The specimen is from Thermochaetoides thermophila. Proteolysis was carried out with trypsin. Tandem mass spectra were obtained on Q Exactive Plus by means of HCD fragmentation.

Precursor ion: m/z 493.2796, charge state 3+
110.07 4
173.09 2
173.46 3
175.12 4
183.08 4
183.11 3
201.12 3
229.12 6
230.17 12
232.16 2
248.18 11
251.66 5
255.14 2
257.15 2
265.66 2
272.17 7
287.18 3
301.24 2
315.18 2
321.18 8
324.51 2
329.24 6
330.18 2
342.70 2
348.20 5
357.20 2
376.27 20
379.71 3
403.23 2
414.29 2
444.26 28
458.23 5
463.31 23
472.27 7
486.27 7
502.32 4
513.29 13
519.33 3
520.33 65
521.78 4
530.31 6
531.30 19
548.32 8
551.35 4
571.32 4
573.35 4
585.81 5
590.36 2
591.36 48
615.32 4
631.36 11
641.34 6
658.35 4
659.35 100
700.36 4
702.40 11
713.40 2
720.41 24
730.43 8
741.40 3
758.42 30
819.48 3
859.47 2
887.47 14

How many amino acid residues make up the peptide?
The peptide has 10 residues.

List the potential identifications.
1. [+229.1629]-VN[+0.9840]SQVEAGSK[+229.1629]	99%

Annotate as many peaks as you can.
y1 376.27; y2 463.31; y2++ 232.16; y3 520.33; y4 591.36; y5 720.41; y6 819.48; b1 329.24; b2 444.26; b3 531.30; b4 659.35; b5 758.42; b6 887.47; y3-H2O 502.32; y3-H2O++ 251.66; y4-H2O 573.35; y4-H2O++ 287.18; y5-H2O 702.40; b3-H2O 513.29; b4-H2O 641.34; b5-NH3 741.40; a1 301.24; a4 631.36; a5 730.43; a6 859.47; internal-VE-CO 201.12; internal-VE 229.12; tag ion 230.17

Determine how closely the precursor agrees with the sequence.
The calculated m/z is 493.2803, so the error is -1.3 ppm.

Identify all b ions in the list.
b1, b2, b3, b4, b5 and b6.

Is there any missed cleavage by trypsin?
No, none.

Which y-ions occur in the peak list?
y1, y2, y3, y4, y5 and y6.